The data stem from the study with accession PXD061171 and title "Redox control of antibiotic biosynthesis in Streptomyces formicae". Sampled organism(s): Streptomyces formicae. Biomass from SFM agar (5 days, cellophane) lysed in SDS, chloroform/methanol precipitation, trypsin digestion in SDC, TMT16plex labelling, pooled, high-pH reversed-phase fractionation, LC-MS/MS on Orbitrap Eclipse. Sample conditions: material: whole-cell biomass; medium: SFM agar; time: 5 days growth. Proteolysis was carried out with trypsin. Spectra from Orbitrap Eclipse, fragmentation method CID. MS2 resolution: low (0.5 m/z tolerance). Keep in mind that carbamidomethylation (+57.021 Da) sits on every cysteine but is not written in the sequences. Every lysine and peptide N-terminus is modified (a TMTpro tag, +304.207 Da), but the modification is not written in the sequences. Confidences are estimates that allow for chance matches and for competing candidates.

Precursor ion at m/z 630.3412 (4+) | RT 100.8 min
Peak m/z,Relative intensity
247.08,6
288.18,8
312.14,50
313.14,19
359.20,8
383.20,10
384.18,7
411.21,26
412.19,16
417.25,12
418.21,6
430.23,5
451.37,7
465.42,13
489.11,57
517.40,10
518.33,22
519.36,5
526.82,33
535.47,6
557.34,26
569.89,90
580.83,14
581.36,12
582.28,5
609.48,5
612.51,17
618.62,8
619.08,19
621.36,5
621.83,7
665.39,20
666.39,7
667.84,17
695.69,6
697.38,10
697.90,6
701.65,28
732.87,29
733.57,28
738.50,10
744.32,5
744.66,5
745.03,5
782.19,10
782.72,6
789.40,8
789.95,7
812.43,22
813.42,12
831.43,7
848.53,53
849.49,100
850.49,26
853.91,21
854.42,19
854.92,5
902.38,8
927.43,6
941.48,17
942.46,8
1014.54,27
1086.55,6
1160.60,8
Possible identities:
* HRDGGELPLNALEFFTELR (99%)
PTMs: only the fixed ones | Theoretical neutral mass: 2517.3301 Da | Error: +2.2 ppm | Explained intensity: 44% | Neutral mass: 2517.336 Da
Assigned peaks: 288.18 = y2, 417.25 = y3, 465.42 = b10^3, 489.11 = b11^3, 518.33 = y4, 519.36 = y4+i, 526.82 = b12^3, 535.47 = b7^2, 569.89 = b13^3, 581.36 = b2-17, 582.28 = b2-17+i, 665.39 = y5, 666.39 = y5+i, 667.84 = b15^3 or y11-18^2, 697.38 = b10^2, 701.65 = b16^3, 732.87 = b11^2, 782.19 = y13^2, 789.40 = b12^2, 812.43 = y6, 813.42 = y6+i, 853.91 = b13^2, 927.43 = b14^2, 941.48 = y7, 942.46 = y7+i